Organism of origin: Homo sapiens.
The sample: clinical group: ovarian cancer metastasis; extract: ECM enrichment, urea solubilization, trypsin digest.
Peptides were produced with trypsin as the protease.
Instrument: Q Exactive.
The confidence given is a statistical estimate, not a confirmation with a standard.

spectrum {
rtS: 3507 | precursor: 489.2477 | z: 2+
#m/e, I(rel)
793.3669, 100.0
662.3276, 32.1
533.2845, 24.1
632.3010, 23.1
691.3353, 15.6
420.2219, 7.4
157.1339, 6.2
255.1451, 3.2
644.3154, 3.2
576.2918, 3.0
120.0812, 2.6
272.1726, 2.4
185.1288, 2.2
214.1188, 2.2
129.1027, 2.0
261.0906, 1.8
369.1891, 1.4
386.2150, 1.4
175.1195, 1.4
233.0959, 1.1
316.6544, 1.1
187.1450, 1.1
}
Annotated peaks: 175.1195 y1 +R; 272.1726 y2 +P; 386.2150 y3 +N; 533.2845 y4 +F; 662.3276 y5 +E; 793.3669 y6 +M; 185.1288 b2 +AI; 255.1451 y2-NH3; 369.1891 y3-NH3; 644.3154 y5-H2O; 157.1339 a2; 233.0959 internal ME-CO; 261.0906 internal ME; 120.0812 F immonium
Putative peptide: AIMEFNPR (99%)
Modifications: none | Molecular formula: C43H68N12O12S | Monoisotopic mass: 976.4800 Da | Intensity explained: 77% | Bond coverage: 6 of 7 | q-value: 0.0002 | Precursor neutral mass: 976.481 Da | Order not shown by the fragments: A1-I2